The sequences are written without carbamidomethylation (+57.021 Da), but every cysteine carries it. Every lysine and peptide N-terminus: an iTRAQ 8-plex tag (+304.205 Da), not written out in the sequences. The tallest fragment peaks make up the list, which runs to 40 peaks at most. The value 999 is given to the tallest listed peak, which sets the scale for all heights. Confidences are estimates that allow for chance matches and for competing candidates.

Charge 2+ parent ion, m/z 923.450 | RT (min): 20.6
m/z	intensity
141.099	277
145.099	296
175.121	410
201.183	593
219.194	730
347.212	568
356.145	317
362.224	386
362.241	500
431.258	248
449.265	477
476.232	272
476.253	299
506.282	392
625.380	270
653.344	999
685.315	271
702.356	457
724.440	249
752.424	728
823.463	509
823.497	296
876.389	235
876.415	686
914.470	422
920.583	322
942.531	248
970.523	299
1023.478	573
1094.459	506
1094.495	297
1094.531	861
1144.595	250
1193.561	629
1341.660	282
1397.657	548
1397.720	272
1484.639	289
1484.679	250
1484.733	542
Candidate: GSGFVAFSSPEEATR
Est. probability: 99%
Mods: only the fixed ones
Molecular formula: C74[13C]7H124N21[15N]O27
Theoretical neutral mass: 1844.9211 Da
Share of listed intensity explained: 61%
Bonds covered: 11 of 14
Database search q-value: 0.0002
Observed mass: 1844.885 Da
Interpreted peaks: 653.344 b4 | 752.424 b5 | 876.415 y8 | 1193.561 y11 | 1023.478 y9 | 347.212 y3 | 1397.657 y13 | 823.463 b6 | 362.241 b1 | 449.265 b2 | 702.356 y6 | 914.470 p-H2O^2 | 175.121 y1 | 506.282 b3 | 356.145 int. PEE | 476.253 y4 | 970.523 b7 | 1094.495 y10 | 685.315 y6-NH3 | 1144.595 b9 | 1484.679 y14 | 942.531 a7 | 431.258 b2-H2O

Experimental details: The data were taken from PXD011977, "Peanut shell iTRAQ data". organism=Arachis hypogaea. Recorded for this sample: run type: fraction series; material: shell; extract: high-pH reversed-phase peptide fraction; itraq channels: mixed treatment conditions. The proteins were cleaved with trypsin. Instrument: TripleTOF 5600.